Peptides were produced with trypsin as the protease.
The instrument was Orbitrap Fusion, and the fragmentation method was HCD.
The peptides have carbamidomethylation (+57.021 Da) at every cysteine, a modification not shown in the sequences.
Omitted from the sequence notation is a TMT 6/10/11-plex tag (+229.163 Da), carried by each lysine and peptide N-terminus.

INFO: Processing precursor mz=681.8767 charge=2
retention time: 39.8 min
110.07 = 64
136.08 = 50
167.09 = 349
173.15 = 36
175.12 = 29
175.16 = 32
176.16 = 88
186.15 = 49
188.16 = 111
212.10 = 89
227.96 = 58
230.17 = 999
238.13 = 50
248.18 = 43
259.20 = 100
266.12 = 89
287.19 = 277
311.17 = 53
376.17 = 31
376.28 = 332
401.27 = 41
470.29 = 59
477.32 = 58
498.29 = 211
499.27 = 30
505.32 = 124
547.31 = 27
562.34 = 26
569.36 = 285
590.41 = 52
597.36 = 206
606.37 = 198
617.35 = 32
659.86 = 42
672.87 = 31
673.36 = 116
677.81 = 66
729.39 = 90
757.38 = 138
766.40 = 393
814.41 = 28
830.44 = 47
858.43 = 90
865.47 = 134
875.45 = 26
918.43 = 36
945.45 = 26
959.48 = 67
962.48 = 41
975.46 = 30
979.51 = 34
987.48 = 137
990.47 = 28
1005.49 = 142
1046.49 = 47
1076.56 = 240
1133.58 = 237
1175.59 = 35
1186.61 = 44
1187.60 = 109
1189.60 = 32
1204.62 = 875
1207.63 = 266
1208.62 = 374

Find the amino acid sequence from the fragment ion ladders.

The precursor at m/z 681.8767, charge 2+, has a neutral mass of 1361.739 Da.

y ions: C-terminus first, starting mass water plus a proton (19.018):
y1 376.28: +357.26 = K(+229.16)
y2 505.32: +129.04 = E
y3 606.37: +101.05 = T
y4 766.40: +160.03 = C(+57.02)
y5 865.47: +99.07 = V
y6 979.51: +114.04 = N
y7 1076.56: +97.05 = P
Gap from the last y ion to MH+: 286.19 = G with the terminal +229.16

In the b series, reading runs from the N-terminus and begins at a proton (1.007):
b1 287.19: +286.18 = G with the terminal +229.16
b3 498.29: +211.10 = a gap that fits N + P (order open)
b4 597.36: +99.07 = V
b5 757.38: +160.02 = C(+57.02)
b6 858.43: +101.05 = T
b7 987.48: +129.05 = E
What remains between the final b ion and the whole peptide (MH+, less water)? 357.26 = K(+229.16)

Record: peptide GPNVCTEK, matched; mass 1361.738 Da, calculated.

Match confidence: 99%
What each peak is: intact tag (230.17); y4 (766.40); y1 (376.28); a4 (569.36); b1 (287.19); y7 (1076.56); b3 (498.29); b4 (597.36); y3 (606.37); b5 (757.38); b7 (987.48); y5 (865.47); y2 (505.32); parent-17^2+ (673.36); a1 (259.20); b6 (858.43); a5 (729.39); a7 (959.48); a3 (470.29); int PNV (311.17); a6 (830.44); y6-17 (962.48); y6 (979.51); parent-18^2+ (672.87)